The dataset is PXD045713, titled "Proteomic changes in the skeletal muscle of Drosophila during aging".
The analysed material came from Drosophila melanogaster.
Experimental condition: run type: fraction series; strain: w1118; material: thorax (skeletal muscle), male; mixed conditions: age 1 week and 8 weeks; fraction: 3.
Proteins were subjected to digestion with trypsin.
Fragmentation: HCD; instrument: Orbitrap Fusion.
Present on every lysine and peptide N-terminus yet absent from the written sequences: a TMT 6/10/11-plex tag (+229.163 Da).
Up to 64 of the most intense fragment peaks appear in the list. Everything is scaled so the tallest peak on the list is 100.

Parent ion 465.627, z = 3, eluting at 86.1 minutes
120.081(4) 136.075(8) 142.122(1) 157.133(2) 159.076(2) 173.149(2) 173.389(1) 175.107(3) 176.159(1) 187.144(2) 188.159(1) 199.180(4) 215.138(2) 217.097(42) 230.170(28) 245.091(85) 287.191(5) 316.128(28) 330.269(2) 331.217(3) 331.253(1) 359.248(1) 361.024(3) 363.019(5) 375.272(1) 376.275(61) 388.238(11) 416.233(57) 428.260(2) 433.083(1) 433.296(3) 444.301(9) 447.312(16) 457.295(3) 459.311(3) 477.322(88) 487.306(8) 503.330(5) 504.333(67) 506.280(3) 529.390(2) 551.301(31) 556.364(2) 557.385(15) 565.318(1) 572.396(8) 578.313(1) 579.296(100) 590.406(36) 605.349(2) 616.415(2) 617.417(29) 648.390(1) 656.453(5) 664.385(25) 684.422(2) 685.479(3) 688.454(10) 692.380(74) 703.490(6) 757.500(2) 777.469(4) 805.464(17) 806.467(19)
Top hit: GEYLLLTK - 99%
Modified residues: only the fixed ones
Chemical formula: C60[13C]8H113N11[15N]2O17
Theoretical neutral mass: 1393.8586 Da
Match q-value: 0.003
Protein: L-2-hydroxyglutarate dehydrogenase, mitochondrial (L2HGDH, Q9VJ28)
Residues: 271-278
Measured neutral mass: 1393.859 Da
Order taken from the database: none
Fragment ions: Y immonium (136.075), internal LT-CO (187.144), internal LT (215.138), whole tag (230.170), b1 (287.191), y1-NH3 (359.248), y1 (376.275), a2 (388.238), b2 (416.233), y2-H2O (459.311), y2 (477.322), a3 (551.301), y3-H2O (572.396), b3 (579.296), y3 (590.406), a4 (664.385), y4-H2O (685.479), b4 (692.380), y4 (703.490), a5 (777.469), b5 (805.464)